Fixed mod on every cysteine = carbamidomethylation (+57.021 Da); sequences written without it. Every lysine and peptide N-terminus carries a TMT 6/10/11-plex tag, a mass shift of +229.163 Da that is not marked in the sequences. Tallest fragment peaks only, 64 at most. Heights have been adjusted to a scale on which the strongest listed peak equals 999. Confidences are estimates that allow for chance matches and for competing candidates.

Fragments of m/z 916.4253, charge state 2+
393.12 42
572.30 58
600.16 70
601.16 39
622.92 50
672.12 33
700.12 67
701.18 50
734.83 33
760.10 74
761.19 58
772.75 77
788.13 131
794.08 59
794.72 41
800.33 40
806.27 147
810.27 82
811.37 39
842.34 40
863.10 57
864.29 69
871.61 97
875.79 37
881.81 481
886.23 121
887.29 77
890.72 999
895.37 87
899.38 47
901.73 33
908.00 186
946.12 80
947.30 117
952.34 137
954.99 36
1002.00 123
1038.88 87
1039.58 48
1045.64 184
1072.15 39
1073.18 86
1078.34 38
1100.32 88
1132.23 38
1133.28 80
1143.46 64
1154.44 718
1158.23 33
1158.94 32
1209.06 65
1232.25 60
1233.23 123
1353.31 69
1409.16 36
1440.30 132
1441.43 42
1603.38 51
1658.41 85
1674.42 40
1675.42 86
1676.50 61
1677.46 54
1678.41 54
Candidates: {"YSGYWWCPQAER": 0.90}
Elemental formula: C82[13C]4H115N20[15N]O22S | Explained intensity: 5% | Bond coverage: 3 of 11 | Species: Mus musculus
Explained peaks: b1+ (393.12) | y5+ (600.16) | b5+ (886.23) | b5+ iso1 (887.29)

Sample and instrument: The sample analysed here came from Mus musculus. Cleavage enzyme: trypsin. Note that fragmentation was by CID. Fragment masses are of low resolution, good to about 0.5 m/z.